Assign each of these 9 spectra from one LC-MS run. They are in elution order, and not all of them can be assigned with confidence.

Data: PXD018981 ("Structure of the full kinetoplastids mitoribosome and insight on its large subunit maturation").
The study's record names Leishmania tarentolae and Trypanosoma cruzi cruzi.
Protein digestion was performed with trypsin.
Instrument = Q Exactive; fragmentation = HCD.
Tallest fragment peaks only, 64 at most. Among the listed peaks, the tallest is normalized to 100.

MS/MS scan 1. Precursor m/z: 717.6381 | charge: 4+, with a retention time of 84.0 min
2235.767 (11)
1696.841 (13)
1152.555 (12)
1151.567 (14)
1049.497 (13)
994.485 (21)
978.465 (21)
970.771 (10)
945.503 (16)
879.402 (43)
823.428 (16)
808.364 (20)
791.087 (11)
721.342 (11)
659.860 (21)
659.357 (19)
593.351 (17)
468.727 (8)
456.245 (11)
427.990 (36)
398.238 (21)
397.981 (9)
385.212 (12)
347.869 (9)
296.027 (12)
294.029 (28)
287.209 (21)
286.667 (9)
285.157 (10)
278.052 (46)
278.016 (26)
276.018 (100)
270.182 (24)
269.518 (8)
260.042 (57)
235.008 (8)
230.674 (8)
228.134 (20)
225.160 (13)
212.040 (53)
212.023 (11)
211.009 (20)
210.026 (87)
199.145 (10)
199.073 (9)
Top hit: LGVQPPPTKEC(+57.02)IEVPFKGGTHPHAIR picked at isotope +2
Estimated confidence: good
Theoretical neutral mass: 2864.5120 Da
Protein's organism: Leishmania tarentolae
Labelled peaks: 593.351 (y5); 945.503 (y9); 659.357 (y12^2+); 791.087 (y21^3+); 270.182 (b3); 398.238 (b4); 823.428 (b15^2+); 659.860 (y12^2+ isotope)

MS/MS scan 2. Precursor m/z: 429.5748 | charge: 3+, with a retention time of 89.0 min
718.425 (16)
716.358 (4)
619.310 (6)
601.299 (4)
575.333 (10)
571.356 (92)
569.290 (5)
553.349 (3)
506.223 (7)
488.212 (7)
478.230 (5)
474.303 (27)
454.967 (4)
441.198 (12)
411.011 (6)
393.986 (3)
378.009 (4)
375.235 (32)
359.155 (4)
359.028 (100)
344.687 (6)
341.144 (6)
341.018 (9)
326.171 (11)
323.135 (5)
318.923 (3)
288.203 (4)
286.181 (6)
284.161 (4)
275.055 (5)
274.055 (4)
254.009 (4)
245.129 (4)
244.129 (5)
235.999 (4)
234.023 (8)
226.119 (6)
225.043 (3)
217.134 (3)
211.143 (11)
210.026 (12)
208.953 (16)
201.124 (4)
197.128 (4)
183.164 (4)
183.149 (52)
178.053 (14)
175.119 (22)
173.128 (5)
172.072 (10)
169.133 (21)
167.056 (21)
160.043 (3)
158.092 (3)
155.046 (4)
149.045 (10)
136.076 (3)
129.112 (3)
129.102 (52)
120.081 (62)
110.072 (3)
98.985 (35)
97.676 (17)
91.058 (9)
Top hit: PIDDKFPVSIR
Estimated confidence: firm
Theoretical neutral mass: 1285.7030 Da
Protein's organism: Leishmania tarentolae
Labelled peaks: 175.119 (y1); 288.203 (y2); 375.235 (y3); 474.303 (y4); 571.356 (y5); 286.181 (y5^2+); 718.425 (y6); 211.143 (b2); 326.171 (b3); 441.198 (b4); 569.290 (b5); 716.358 (b6); 158.092 (y1-17); 553.349 (y5-18); 183.149 (a2); 169.133 (int. PV-28); 173.128 (int. SI-28); 197.128 (int. PV); 201.124 (int. SI); 217.134 (int. FP-28); 244.129 (int. DK); 245.129 (int. FP); 284.161 (int. PVS); 359.155 (int. DDK); 506.223 (int. DDKF); 120.081 (imm(F)); 129.112 (imm(R))

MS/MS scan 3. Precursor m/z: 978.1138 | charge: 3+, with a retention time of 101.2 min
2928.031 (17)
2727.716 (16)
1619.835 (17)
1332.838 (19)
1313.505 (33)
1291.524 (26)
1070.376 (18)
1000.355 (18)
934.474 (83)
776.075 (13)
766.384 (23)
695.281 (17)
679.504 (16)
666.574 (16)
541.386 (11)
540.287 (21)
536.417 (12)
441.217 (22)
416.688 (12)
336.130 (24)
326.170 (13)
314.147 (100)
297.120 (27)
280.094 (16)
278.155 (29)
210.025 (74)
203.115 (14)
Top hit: NAQPFDMEDKDPQGFQKPAPEVYMK with a sodium ion in place of a proton (+21.982 Da) (unlocalised)
Estimated confidence: tentative
Labelled peaks: 278.155 (y2); 441.217 (y3); 540.287 (y4); 766.384 (y6); 934.474 (y8); 1619.835 (y14); 314.147 (b3); 695.281 (b6); 1070.376 (b9); 1313.505 (b11); 297.120 (b3-17); 326.170 (int. PEV)

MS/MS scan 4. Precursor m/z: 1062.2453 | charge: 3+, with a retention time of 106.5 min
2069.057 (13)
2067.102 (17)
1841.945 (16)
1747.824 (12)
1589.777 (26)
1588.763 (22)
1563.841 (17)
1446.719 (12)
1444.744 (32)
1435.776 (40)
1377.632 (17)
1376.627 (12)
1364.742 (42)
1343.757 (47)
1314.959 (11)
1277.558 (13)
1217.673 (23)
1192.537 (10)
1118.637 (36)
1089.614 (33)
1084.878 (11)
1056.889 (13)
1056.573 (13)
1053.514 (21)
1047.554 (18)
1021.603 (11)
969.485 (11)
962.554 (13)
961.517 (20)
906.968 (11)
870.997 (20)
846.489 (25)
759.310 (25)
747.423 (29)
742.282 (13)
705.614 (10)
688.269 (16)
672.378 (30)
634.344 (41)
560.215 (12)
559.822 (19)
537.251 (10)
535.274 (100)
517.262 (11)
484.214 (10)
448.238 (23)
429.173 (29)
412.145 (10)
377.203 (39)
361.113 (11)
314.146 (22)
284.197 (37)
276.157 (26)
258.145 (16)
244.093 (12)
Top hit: GLLLTNQGVEKGPDAAAALPGAPPPGQTLRPR with a sodium ion in place of a proton (+21.982 Da); the site is not settled
Estimated confidence: tentative
Labelled peaks: 1021.603 (y9); 1118.637 (y10); 559.822 (y10^2+); 1343.757 (y13); 672.378 (y13^2+); 870.997 (y18^2+); 284.197 (b3); 1047.554 (b10); 1444.744 (b14); 1841.945 (b19); 2067.102 (b22); 961.517 (b20-17^2+); 1056.573 (precursor-17^3+)

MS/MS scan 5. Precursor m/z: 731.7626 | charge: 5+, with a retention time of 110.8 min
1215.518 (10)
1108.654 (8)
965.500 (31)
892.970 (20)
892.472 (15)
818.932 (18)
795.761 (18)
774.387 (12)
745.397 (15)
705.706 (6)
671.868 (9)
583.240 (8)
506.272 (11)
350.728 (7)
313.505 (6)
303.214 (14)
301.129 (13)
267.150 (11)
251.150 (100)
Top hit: HLPGTVGMAHSGPNQNGSQFFFNLGRNEQLDRK picked at isotope +1
Estimated confidence: tentative
Labelled peaks: 303.214 (y2); 671.868 (y11^2+); 745.397 (y12^2+); 818.932 (y13^2+); 892.472 (y14^2+); 251.150 (b2); 506.272 (b5); 892.970 (y14^2+ isotope)

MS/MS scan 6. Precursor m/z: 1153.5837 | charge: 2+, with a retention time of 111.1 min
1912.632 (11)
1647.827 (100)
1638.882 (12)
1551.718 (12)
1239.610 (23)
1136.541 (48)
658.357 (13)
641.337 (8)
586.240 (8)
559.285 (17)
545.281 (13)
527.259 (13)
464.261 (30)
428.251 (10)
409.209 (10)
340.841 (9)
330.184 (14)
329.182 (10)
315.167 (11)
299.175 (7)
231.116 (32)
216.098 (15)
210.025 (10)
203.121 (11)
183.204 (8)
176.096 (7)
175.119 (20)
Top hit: MVVTNIPPVDVGPETHAEMIR picked at isotope +1
Estimated confidence: good
Theoretical neutral mass: 2304.1606 Da
Protein's organism: Leishmania tarentolae
Labelled peaks: 175.119 (y1); 1239.610 (y11); 1647.827 (y15); 231.116 (b2); 330.184 (b3); 545.281 (b5); 658.357 (b6); 527.259 (b5-18); 641.337 (b6-17); 203.121 (a2); 216.098 (int. TN); 315.167 (int. VTN); 329.182 (int. TNI); 409.209 (int. PPVD); 428.251 (int. VTNI)

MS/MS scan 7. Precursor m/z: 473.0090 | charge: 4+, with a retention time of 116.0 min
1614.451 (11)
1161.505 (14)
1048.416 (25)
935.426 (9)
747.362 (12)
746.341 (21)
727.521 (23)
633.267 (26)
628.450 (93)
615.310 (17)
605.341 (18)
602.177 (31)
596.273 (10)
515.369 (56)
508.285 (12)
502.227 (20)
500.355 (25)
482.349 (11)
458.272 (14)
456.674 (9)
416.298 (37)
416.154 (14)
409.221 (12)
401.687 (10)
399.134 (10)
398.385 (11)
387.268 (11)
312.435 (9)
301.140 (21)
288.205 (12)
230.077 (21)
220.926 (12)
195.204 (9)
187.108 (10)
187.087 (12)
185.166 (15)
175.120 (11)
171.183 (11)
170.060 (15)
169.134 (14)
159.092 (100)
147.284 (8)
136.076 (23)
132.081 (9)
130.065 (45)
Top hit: ISREEMWNDVLVLRK picked at isotope +1
Estimated confidence: good
Theoretical neutral mass: 1887.0037 Da
Protein's organism: Leishmania tarentolae
Labelled peaks: 416.298 (y3); 515.369 (y4); 628.450 (y5); 727.521 (y6); 615.310 (b5); 1161.505 (b9); 416.154 (int. WND); 502.227 (int. SREE); 159.092 (imm(W))

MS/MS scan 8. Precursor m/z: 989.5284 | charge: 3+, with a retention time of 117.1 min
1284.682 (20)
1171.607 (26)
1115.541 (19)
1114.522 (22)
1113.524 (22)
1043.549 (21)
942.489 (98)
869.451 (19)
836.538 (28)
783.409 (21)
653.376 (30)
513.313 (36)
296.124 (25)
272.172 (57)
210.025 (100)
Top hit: GRLSVPLLSEC(+57.02)AGEVLIQTPPAHHEVR picked at isotope +1
Estimated confidence: tentative
Labelled peaks: 942.489 (y8); 1043.549 (y9); 1171.607 (y10); 1284.682 (y11); 513.313 (b5); 836.538 (b8)

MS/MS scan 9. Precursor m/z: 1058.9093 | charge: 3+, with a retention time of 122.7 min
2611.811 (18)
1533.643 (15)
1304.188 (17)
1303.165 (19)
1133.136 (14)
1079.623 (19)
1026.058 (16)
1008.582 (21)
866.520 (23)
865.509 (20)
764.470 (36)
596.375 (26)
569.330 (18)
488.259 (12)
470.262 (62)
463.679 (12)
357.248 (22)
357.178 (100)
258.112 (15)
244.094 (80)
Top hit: NEILVQNVNVQDVVIPASETRPEQVVQR picked at isotope +1
Estimated confidence: tentative
Labelled peaks: 1026.058 (y18^2+); 244.094 (b2); 357.178 (b3); 470.262 (b4); 569.330 (b5)